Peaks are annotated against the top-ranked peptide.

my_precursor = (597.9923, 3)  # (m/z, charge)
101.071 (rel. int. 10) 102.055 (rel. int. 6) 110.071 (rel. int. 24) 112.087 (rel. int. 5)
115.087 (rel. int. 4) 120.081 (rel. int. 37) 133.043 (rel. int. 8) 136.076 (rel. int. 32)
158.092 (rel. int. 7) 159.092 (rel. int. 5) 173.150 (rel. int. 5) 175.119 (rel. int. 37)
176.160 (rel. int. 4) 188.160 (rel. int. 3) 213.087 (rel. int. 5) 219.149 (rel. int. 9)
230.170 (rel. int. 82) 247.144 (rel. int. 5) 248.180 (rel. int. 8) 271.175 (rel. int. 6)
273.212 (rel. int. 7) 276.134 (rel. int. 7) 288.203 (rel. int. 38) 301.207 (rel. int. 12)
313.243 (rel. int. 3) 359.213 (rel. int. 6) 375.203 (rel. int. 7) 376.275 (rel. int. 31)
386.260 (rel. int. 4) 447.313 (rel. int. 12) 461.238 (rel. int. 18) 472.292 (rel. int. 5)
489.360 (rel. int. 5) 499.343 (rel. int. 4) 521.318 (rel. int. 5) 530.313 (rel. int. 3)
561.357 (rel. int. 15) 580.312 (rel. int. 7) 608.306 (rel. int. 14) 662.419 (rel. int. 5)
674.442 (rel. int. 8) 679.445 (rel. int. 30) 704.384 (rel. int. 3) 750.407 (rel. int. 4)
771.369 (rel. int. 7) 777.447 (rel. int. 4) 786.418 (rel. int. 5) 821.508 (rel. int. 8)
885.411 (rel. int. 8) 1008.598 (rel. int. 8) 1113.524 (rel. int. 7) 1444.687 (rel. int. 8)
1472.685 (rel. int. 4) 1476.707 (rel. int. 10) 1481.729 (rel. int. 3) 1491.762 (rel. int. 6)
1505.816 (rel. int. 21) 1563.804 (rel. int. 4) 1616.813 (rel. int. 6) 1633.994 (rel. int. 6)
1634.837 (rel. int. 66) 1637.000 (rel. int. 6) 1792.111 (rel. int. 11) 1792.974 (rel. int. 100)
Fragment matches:
112.087,immonium R-NH3
120.081,immonium F
133.043,immonium C(cam)
136.076,immonium Y
158.092,y1-NH3
175.119,y1
230.170,cleaved tag
273.212,a1
301.207,b1
461.238,b2
580.312,a3
608.306,b3
662.419,y3-NH3
679.445,y3
771.369,b4
777.447,y4-NH3
885.411,b5
1113.524,b7
1491.762,y9
Best hit: (tmt)-AC(cam)FYNLDK(tmt)FR (very high)
PTMs: a TMT 6/10/11-plex tag on the N-terminus, carbamidomethylation on C2 and a TMT 6/10/11-plex tag on K8
Molecular formula: C77[13C]8H128N18[15N]2O20S
Precursor mass error: +0.4 ppm
Intensity explained: 39%
Bond coverage: 7 of 9
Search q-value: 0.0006
Taxon: Homo sapiens

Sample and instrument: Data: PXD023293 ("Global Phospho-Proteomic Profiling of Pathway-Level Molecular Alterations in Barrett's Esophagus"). The sample comes from Homo sapiens. The sample: material: esophageal biopsy; multiplexed: Barrett's esophagus, paired adjacent normal and non-Barrett's control biopsies. The enzyme used for digestion was trypsin. Measured on Q Exactive HF-X. Note that fragments of known charge are reported as if singly charged.